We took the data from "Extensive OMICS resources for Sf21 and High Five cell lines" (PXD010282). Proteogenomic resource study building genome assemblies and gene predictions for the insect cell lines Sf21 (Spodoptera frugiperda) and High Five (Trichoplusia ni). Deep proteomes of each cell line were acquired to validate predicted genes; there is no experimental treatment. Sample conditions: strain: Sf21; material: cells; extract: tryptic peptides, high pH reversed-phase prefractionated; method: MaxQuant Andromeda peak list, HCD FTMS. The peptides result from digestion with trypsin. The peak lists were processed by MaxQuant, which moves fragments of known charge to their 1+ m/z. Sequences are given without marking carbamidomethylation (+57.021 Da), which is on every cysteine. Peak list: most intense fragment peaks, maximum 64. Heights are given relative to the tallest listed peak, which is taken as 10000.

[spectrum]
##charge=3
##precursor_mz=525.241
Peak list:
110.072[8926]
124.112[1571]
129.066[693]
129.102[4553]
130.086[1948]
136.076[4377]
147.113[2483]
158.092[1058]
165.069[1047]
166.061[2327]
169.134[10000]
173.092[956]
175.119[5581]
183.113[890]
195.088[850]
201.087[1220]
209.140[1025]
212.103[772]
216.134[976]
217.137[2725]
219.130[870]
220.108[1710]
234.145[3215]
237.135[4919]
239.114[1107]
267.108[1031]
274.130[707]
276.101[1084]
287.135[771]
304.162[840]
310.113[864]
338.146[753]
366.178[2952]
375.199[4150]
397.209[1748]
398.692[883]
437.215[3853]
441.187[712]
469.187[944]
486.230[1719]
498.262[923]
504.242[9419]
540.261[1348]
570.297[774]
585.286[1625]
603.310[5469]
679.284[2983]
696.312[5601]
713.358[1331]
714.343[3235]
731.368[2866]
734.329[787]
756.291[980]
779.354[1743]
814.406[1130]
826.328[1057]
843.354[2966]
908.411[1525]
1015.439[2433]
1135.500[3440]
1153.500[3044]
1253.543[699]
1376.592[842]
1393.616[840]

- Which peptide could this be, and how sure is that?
  VHEAMQM(ox)QVEAER (prob. 98%)

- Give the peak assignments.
  y4 (504.242) | immonium H (110.072) | b6 (696.312) | y1 (175.119) | y5 (603.310) | b2 (237.135) | y3 (375.199) | b4 (437.215) | y6-NH3 (714.343) | b6-NH3 (679.284) | b7 (843.354) | b3 (366.178) | y6 (731.368) | b7-CH4SO (779.354) | y4-H2O (486.230) | y6-H2O (713.358) | internal EA (201.087) | y7-CH4SO (814.406) | internal HE-CO (239.114) | internal QM(ox) (276.101) | y1-NH3 (158.092) | b7-NH3 (826.328) | internal HE (267.108) | a2 (209.140) | internal EA-CO (173.092) | internal HEAM (469.187) | y2 (304.162) | y2-NH3 (287.135) | internal HEA (338.146)

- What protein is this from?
  SFRICE_002195 (SFRICE_002195, A0A2H1VPH5, Spodoptera frugiperda), residues 200 to 212 (shared; other genes: 2).